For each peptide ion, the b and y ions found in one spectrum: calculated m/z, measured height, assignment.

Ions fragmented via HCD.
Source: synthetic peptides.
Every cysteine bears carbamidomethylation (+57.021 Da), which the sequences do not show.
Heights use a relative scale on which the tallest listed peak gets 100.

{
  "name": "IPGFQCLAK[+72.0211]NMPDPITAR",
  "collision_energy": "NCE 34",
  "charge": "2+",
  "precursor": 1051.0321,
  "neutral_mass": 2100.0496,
  "mzs": [557.3406, 769.4203, 1014.5037, 1285.6569, 1214.6198, 175.1190, 900.4608, 1398.7410, 347.2037, 211.1441, 246.1561, 268.1656, 543.2925, 415.2340, 460.2878, 672.3675],
  "intensities": [100, 22, 21, 20, 17, 15, 10, 7, 5, 5, 4, 4, 3, 2, 1, 1],
  "ann": ["y5+", "y7+", "y9+", "y11+", "y10+", "y1+", "y8+", "y12+", "y3+", "b2+", "y2+", "b3+", "b5+", "b4+", "y4+", "y6+"]
}

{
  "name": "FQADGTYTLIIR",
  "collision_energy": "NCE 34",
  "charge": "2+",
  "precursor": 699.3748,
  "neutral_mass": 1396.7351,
  "mzs": [1122.6154, 936.5513, 276.1343, 1051.5782, 175.1190, 778.4822, 615.4188, 879.5298, 401.2871, 288.2030, 347.1714, 514.3712, 1250.6740, 462.1983],
  "intensities": [100, 42, 38, 34, 21, 16, 11, 7, 6, 5, 5, 5, 2, 2],
  "ann": ["y10+", "y8+", "b2+", "y9+", "y1+", "y6+", "y5+", "y7+", "y3+", "y2+", "b3+", "y4+", "y11+", "b4+"]
}

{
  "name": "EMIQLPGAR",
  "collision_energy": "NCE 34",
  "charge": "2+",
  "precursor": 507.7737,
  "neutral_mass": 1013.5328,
  "mzs": [400.2303, 641.3729, 513.3143, 754.4570, 261.0904, 175.1190, 200.6188, 303.1775, 502.2330, 374.1744, 885.4975, 257.1608, 246.1561],
  "intensities": [100, 65, 48, 41, 26, 25, 6, 4, 3, 2, 2, 1, 1],
  "ann": ["y4+", "y6+", "y5+", "y7+", "b2+", "y1+", "y4++", "y3+", "b4+", "b3+", "y8+", "y5++", "y2+"]
}

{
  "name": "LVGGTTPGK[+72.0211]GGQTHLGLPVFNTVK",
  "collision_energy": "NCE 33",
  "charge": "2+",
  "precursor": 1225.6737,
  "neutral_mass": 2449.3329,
  "mzs": [804.4614, 961.5283, 974.5670, 608.3402, 1567.8591, 1119.5975, 461.2718, 1922.0494, 1087.6510, 1224.7100, 1646.8860, 1325.7576, 347.2289, 1363.6964, 246.1812, 1533.8020, 917.5455, 213.1598, 147.1128, 327.2027, 1510.8376, 1824.9967, 913.0020, 1476.7805],
  "intensities": [100, 67, 41, 35, 30, 27, 25, 24, 20, 19, 15, 15, 13, 13, 12, 12, 11, 10, 9, 6, 6, 5, 5, 5],
  "ann": ["y7+", "y18++", "y9+", "y5+", "y15+", "y22++", "y4+", "y18+", "y10+", "y11+", "b17+", "y12+", "y3+", "b14+", "y2+", "b16+", "y8+", "b2+", "y1+", "b4+", "y14+", "y17+", "y17++", "b15+"]
}

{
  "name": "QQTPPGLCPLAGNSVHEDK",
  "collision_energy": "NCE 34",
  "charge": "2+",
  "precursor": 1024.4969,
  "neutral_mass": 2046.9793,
  "mzs": [845.9145, 1166.5801, 528.2413, 1326.6107, 1690.8218, 1593.7689, 960.4677, 885.4061, 257.1244, 797.3881, 1163.5878, 358.1721, 956.4432, 1496.7162, 147.1128, 627.3097, 1439.6947, 262.1397, 1069.5272, 714.3417, 391.1823],
  "intensities": [100, 51, 38, 33, 30, 28, 23, 22, 19, 18, 16, 12, 11, 11, 8, 8, 8, 7, 7, 7, 6],
  "ann": ["y16++", "y11+", "y4+", "y12+", "y16+", "y15+", "y18++", "y8+", "b2+", "y15++", "b11+", "b3+", "y9+", "y14+", "y1+", "y5+", "y13+", "y2+", "y10+", "y6+", "y3+"]
}

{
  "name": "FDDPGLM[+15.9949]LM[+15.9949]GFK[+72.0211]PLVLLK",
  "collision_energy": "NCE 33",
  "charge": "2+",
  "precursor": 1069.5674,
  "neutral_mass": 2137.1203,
  "mzs": [682.4861, 373.2809, 1086.6921, 260.1969, 147.1128, 378.1296, 472.3493, 1233.7275, 792.3232, 882.6023, 881.0063, 645.2878, 1346.8116, 532.2038, 905.4073, 1493.8470, 1029.6707, 263.1026, 1456.6487, 1256.5326, 1052.4427, 585.4334, 1109.4642, 1606.9310, 617.3674, 475.1823, 1663.9525, 747.4271, 673.9094, 777.3544],
  "intensities": [100, 57, 51, 35, 31, 24, 24, 24, 23, 22, 21, 21, 20, 16, 11, 9, 8, 7, 5, 5, 5, 3, 2, 1, 1, 1, 1, 1, 1, 1],
  "ann": ["y6+", "y3+", "y9+", "y2+", "y1+", "b3+", "y4+", "y10+", "b7+", "y7+", "y15++", "b6+", "y11+", "b5+", "b8+", "y12+", "y8+", "b2+", "b12+", "b11+", "b9+", "y5+", "b10+", "y13+", "y10++", "b4+", "y14+", "y12++", "y11++", "b13++"]
}

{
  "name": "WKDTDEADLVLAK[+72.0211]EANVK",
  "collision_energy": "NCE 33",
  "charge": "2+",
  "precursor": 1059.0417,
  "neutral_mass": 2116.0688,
  "mzs": [831.4570, 431.2613, 360.2242, 147.1128, 760.4199, 560.3038, 944.5411, 315.1815, 646.2831, 430.2085],
  "intensities": [100, 83, 72, 61, 58, 57, 48, 47, 45, 29],
  "ann": ["y7+", "y4+", "y3+", "y1+", "y6+", "y5+", "y8+", "b2+", "b5+", "b3+"]
}

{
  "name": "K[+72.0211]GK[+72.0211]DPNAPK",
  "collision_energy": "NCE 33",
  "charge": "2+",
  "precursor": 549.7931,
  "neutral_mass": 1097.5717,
  "mzs": [526.2984, 244.1656, 898.4629, 458.2609, 573.2878, 855.4207, 841.4414, 641.3253, 147.1128, 258.1448, 315.2027, 428.2140, 429.2456],
  "intensities": [100, 80, 64, 45, 42, 24, 21, 21, 20, 20, 14, 5, 4],
  "ann": ["y5+", "y2+", "y8+", "b3+", "b4+", "b7+", "y7+", "y6+", "y1+", "b2+", "y3+", "b7++", "y4+"]
}

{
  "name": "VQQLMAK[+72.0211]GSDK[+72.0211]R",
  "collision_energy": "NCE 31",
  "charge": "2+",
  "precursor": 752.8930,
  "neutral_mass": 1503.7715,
  "mzs": [1036.5092, 228.1343, 905.4687, 634.3155, 1277.6519, 356.1928, 375.2350, 1149.5933, 834.4316, 175.1190, 469.2769, 577.2940, 490.2620, 575.3002, 871.4706, 671.3545, 464.7497, 1405.7104],
  "intensities": [100, 96, 88, 87, 65, 58, 58, 55, 38, 36, 18, 16, 13, 5, 3, 3, 2, 1],
  "ann": ["y8+", "b2+", "y7+", "y5+", "y10+", "b3+", "y2+", "y9+", "y6+", "y1+", "b4+", "y4+", "y3+", "y9++", "b7+", "b6+", "b8++", "y11+"]
}

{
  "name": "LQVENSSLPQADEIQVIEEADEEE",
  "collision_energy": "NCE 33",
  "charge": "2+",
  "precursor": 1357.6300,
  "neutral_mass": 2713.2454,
  "mzs": [242.1499, 341.2183, 470.2609, 871.4520, 671.3359, 148.0604, 584.3038],
  "intensities": [100, 52, 52, 40, 31, 27, 17],
  "ann": ["b2+", "b3+", "b4+", "b8+", "b6+", "y1+", "b5+"]
}